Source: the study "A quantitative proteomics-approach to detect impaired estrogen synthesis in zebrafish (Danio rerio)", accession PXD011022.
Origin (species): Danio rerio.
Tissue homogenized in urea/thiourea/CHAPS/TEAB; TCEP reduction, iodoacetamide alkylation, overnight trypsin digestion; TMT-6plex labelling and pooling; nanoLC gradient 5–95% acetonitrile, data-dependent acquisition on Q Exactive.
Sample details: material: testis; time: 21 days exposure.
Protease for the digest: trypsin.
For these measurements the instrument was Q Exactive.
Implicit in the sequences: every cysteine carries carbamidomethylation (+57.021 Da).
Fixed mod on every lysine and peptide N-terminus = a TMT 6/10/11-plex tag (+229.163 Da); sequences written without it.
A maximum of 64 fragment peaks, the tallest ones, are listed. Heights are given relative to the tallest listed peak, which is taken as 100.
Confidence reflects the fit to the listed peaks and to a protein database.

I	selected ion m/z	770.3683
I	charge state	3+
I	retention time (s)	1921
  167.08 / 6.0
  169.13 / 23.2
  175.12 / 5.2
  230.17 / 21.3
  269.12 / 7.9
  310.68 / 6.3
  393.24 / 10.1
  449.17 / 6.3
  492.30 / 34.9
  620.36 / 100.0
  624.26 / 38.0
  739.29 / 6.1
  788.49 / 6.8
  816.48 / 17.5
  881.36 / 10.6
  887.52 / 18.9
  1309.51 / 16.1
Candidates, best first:
* YVQPVALPNGCAADGTMCR - 0.99
Chemical formula: C94[13C]4H158N27[15N]O30S3; Share of listed intensity explained: 89%; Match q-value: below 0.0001; Observed mass: 2308.083 Da; Residues whose order the peaks leave open: P4-V5, P8-C11, G15-C18
Assignments:
b3+: 620.36
y5+: 624.26
b2+: 492.30
whole tag: 230.17
b6+: 887.52
b5+: 816.48
y12+: 1309.51
y8+: 881.36
b1+: 393.24
int. PNG: 269.12
a5+: 788.49
y3-NH3+: 449.17
y6+: 739.29
y1+: 175.12